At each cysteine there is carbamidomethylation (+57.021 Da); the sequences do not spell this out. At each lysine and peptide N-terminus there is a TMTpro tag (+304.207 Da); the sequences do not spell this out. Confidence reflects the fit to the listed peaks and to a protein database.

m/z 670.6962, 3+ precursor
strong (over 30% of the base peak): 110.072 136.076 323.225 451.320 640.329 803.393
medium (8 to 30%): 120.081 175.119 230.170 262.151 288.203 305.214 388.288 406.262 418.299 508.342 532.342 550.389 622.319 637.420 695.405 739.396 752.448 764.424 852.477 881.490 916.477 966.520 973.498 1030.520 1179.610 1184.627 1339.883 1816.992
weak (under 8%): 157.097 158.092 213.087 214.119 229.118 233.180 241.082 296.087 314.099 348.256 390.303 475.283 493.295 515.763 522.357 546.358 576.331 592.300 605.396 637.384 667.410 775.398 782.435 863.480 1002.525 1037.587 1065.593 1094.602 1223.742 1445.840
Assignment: TSM[+15.9949]YLGGVEDSVK, probability 0.99
Formula: C75[13C]14H146N16[15N]4O29S
Calculated mass: 2009.0636 Da
Bond coverage: 12 of 12
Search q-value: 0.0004
Source protein: Basement membrane-specific heparan sulfate proteoglycan core protein (HSPG2, A0A9F5JAX4)
Protein's organism: Python bivittatus
Observed mass: 2009.067 Da
Explained peaks: imm Y at 136.076 | int GV at 157.097 | int GGV at 214.119 | int VE at 229.118 | whole tag at 305.214 | b1 at 406.262 | y1 at 451.320 | b2-H2O at 475.283 | b2 at 493.295 | y2 at 550.389 | b3-CH4SO at 576.331 | b3-H2O at 622.319 | y3 at 637.420 | b3 at 640.329 | b4-CH4SO at 739.396 | y4 at 752.448 | a4 at 775.398 | b4 at 803.393 | b5-CH4SO at 852.477 | y5-H2O at 863.480 | y5 at 881.490 | b5 at 916.477 | b7-CH4SO at 966.520 | b6 at 973.498 | a7 at 1002.525 | b7 at 1030.520 | y7 at 1037.587 | b8-CH4SO at 1065.593 | y8 at 1094.602

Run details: This sample is of Python bivittatus origin. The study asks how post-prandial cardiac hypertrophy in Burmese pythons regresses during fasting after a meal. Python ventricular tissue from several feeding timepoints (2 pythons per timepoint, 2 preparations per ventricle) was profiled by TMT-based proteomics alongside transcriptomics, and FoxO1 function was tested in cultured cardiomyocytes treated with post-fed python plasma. The sample: material: heart ventricle tissue; mixed: pooled feeding timepoints (TMT multiplex). Enzyme used for proteolysis: trypsin. Acquisition was done on Q Exactive HF-X. Where isotope peaks gave a fragment's charge, it was converted to its singly charged m/z.